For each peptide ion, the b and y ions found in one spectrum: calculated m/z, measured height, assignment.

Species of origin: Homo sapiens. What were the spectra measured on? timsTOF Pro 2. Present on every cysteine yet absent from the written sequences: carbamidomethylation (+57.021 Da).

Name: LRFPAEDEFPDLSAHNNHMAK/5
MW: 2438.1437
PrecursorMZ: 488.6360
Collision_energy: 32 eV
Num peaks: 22
270.192 262 b2
415.214 456 b7^2+
417.261 343 b3
426.201 624 y7^2+
479.735 462 b8^2+
486.249 281 y4
514.314 350 b4
561.777 699 y10^2+
585.351 119 b5
600.292 162 y5
619.291 556 y11^2+
667.817 999 y12^2+
714.335 587 y6
714.393 524 b6
829.420 325 b7
851.394 381 y7
922.431 169 y8
958.463 169 b8
1009.463 287 y9
1122.547 269 y10
1237.574 212 y11
1334.627 275 y12

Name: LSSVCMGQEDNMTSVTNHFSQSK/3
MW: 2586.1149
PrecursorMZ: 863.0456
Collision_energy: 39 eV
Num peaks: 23
288.155 979 b3
387.224 494 b4
449.235 596 y4
567.781 717 y10^2+
596.304 696 y5
678.295 121 b6
733.363 504 y6
735.316 888 b7
798.360 454 y14^2+
847.406 717 y7
862.881 999 y15^2+
863.375 212 b8
926.910 666 y16^2+
948.453 272 y8
955.421 787 y17^2+
1020.941 676 y18^2+
1047.522 444 y9
1100.956 878 y19^2+
1107.445 373 b10
1150.491 777 y20^2+
1194.007 404 y21^2+
1237.523 575 y22^2+
1366.642 313 y12

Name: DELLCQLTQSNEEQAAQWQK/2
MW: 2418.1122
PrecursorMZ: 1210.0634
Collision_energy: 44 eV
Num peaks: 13
461.251 784 y3
589.309 891 y4
631.276 999 b5
660.346 876 y5
731.383 845 y6
759.334 630 b6
872.418 522 b7
973.466 538 b8
1101.525 400 b9
1117.527 692 y9
1188.557 154 b10
1446.661 815 y12
1547.708 307 y13

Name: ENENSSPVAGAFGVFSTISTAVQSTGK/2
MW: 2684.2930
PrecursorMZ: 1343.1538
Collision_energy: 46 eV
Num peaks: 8
619.341 590 y6
661.242 693 b6
690.378 999 y7
857.364 874 b8
878.458 659 y9
991.542 318 y10
1179.622 284 y12
1506.686 488 b15

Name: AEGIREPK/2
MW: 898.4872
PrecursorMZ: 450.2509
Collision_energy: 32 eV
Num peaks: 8
244.166 999 y2
258.108 570 b3
527.294 459 b5
529.309 370 y4
642.393 81 y5
656.336 422 b6
699.415 629 y6
828.457 333 y7

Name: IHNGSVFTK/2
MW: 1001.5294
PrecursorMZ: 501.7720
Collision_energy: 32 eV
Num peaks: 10
251.150 703 b2
395.229 838 y3
422.215 542 b4
509.247 423 b5
608.315 381 b6
638.351 643 y6
752.394 999 y7
755.383 711 b7
856.431 838 b8
889.453 381 y8

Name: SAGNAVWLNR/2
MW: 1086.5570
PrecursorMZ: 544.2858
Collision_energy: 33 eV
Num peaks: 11
289.162 606 y2
401.178 199 b5
402.246 328 y3
500.246 384 b6
588.325 999 y4
686.326 97 b7
687.394 513 y5
758.431 194 y6
872.474 333 y7
913.453 176 b9
929.495 254 y8

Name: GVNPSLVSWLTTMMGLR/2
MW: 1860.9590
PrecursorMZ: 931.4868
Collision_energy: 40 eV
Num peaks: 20
288.203 758 y2
345.224 544 y3
368.193 232 b4
455.225 722 b5
476.265 294 y4
568.309 518 b6
607.305 518 y5
667.377 321 b7
708.353 660 y6
754.409 785 b8
809.401 178 y7
922.485 187 y8
940.489 80 b9
1053.573 268 b10
1108.564 705 y9
1154.620 196 b11
1195.596 999 y10
1294.665 678 y11
1407.749 178 y12
1591.833 89 y14

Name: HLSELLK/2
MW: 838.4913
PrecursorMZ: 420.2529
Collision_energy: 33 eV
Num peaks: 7
251.150 999 b2
260.197 542 y2
338.182 439 b3
467.225 827 b4
580.309 439 b5
589.356 284 y5
702.440 77 y6

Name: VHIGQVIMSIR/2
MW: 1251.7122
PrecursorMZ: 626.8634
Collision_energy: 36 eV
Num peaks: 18
237.135 376 b2
288.203 21 y2
350.219 234 b3
375.235 60 y3
407.240 62 b4
506.276 104 y4
535.299 52 b5
619.360 150 y5
634.367 52 b6
718.428 153 y6
747.451 53 b7
846.487 18 y7
878.492 29 b8
903.508 999 y8
965.524 16 b9
1016.592 699 y9
1078.608 26 b10
1153.651 30 y10

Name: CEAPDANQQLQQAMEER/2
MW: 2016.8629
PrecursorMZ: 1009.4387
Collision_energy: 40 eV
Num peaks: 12
290.081 787 b2
564.245 605 y4
635.282 908 y5
758.277 999 b7
891.399 303 y7
1004.483 136 y8
1132.542 545 y9
1255.537 833 b11
1260.600 590 y10
1374.643 726 y11
1383.596 469 b12
1454.633 802 b13

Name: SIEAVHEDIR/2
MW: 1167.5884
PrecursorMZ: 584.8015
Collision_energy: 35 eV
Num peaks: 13
288.203 778 y2
330.166 439 b3
401.203 500 b4
403.230 328 y3
500.271 389 b5
532.273 644 y4
637.330 172 b6
669.331 999 y5
766.373 263 b7
768.400 439 y6
839.437 359 y7
881.400 225 b8
968.480 926 y8

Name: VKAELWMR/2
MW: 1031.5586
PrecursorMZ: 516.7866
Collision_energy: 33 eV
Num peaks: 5
492.239 568 y3
605.323 999 y4
734.365 367 y5
805.403 871 y6
933.497 532 y7

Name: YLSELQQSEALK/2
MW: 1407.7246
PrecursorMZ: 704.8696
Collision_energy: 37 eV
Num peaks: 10
277.155 999 b2
460.277 539 y4
493.229 140 b4
675.367 350 y6
734.372 519 b6
803.426 270 y7
916.510 889 y8
1045.552 849 y9
1132.584 739 y10
1245.668 360 y11